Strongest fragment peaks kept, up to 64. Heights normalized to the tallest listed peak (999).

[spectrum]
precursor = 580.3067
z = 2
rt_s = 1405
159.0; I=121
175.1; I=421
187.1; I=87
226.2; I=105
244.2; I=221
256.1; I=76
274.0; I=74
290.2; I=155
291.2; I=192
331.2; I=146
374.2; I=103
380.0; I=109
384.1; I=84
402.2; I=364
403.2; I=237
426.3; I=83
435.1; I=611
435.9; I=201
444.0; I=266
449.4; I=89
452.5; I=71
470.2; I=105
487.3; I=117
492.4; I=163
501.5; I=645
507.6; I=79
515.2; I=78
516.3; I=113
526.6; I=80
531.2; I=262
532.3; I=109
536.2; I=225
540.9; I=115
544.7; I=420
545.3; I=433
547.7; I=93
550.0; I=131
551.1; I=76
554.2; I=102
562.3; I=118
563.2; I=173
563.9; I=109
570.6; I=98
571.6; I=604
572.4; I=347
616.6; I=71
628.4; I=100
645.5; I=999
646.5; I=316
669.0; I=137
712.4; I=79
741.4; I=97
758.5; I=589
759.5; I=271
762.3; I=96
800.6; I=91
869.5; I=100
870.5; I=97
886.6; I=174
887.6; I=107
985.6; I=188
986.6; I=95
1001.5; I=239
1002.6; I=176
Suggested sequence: ASDQINKLDR
Assignment confidence: confident, 99%
Explained intensity: 57%
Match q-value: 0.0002
Neutral mass: 1158.599 Da
Assigned peaks: y5 (645.5) | y8++ (501.5) | p-H2O++ (571.6) | y6 (758.5) | y1 (175.1) | y9++ (544.7) | b4 (402.2) | y5 13C (646.5) | y6 13C (759.5) | y7++ (444.0) | y4 (531.2) | y8 (1001.5) | b9 (985.6) | y8 13C (1002.6) | y7 (886.6) | y2 (290.2) | b2 (159.0) | y6++ (380.0) | y4 13C (532.3) | y7 13C (887.6) | a4 (374.2) | y6-NH3 (741.4) | b9 13C (986.6) | b4-H2O (384.1) | b5 (515.2) | b3-H2O (256.1) | b3 (274.0)

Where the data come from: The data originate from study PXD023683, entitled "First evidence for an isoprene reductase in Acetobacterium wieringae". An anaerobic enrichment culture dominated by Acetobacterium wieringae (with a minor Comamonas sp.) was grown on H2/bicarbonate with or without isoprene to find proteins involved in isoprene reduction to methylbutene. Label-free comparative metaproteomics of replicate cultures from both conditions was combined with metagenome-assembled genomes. Conditions of this sample: organism: enrichment culture (Acetobacterium wieringae and Comamonas sp.); material: cells; medium: H2/bicarbonate minimal medium; treatment: no isoprene; time: 10 days. Proteins were subjected to digestion with trypsin. Recorded with HCD fragmentation (instrument: Orbitrap Fusion Lumos). Fragment m/z values are accurate only to about 0.5.